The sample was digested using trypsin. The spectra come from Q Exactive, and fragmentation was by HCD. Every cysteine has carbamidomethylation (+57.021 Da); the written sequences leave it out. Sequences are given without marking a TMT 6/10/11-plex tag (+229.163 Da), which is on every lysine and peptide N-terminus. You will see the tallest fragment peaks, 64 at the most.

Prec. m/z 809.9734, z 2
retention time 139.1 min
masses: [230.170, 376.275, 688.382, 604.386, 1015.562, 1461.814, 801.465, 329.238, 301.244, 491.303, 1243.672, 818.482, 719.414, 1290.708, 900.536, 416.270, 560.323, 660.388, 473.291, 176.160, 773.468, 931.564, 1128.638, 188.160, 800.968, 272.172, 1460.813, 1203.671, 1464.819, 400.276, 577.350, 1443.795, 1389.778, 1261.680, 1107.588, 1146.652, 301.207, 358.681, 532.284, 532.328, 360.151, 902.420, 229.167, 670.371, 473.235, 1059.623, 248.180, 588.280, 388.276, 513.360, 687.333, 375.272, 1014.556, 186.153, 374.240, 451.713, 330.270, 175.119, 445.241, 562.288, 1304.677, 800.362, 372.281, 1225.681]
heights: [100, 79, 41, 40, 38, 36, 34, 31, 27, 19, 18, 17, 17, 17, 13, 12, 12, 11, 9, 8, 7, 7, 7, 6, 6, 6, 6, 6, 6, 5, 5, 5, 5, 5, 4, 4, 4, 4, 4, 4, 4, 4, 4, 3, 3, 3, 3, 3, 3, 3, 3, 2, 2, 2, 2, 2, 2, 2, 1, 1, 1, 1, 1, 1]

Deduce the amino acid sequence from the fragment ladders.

Taking the precursor at m/z 809.9734 with its charge of 2+, we get a neutral mass of 1617.932 Da.

y-ion series, C-terminus onward, starting at 19.018 (water plus a proton):
y1 376.275: +357.257 = K(+229.16)
y2 491.303: +115.028 = D
y3 604.386: +113.083 = L/I
y4 719.414: +115.028 = D
y5 818.482: +99.068 = V
y6 931.564: +113.082 = L/I
y7 1059.623: +128.059 = Q
y8 1146.652: +87.029 = S
y9 1203.671: +57.019 = G
y10 1290.708: +87.037 = S
Gap between the last y ion and the whole peptide (MH+): 328.23 = V with the terminal +229.16

The b series goes from the N-terminus, and its starting value is a proton (1.007):
b1 329.238: +328.231 = V with the terminal +229.16
b2 416.270: +87.032 = S
b3 473.291: +57.021 = G
b4 560.323: +87.032 = S
b5 688.382: +128.059 = Q
b6 801.465: +113.083 = L/I
b7 900.536: +99.071 = V
b8 1015.562: +115.026 = D
b9 1128.638: +113.076 = L/I
b10 1243.672: +115.034 = D
The whole peptide (MH+ - H2O) lies 357.26 above the last b ion, matching K(+229.16)

Result: VSGSQIVDIDK, 1617.934 Da (calculated). These steps cannot tell L from I.

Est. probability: 0.99
Peaks accounted for: y1 +K = 376.275, y2 +D = 491.303, y3 +I = 604.386, y4 +D = 719.414, y5 +V = 818.482, y6 +I = 931.564, y7 +Q = 1059.623, y8 +S = 1146.652, y9 +G = 1203.671, y10 +S = 1290.708, b1 +V = 329.238, b2 +S = 416.270, b3 +G = 473.291, b4 +S = 560.323, b5 +Q = 688.382, b6 +I = 801.465, b7 +V = 900.536, b8 +D = 1015.562, b9 +I = 1128.638, b10 +D = 1243.672, b5-H2O = 670.371, a1 = 301.244, a2 = 388.276, a4 = 532.328, a5 = 660.388, a6 = 773.468, precursor-H2O++ = 800.968, internal-SGSQ = 360.151, tag ion = 230.170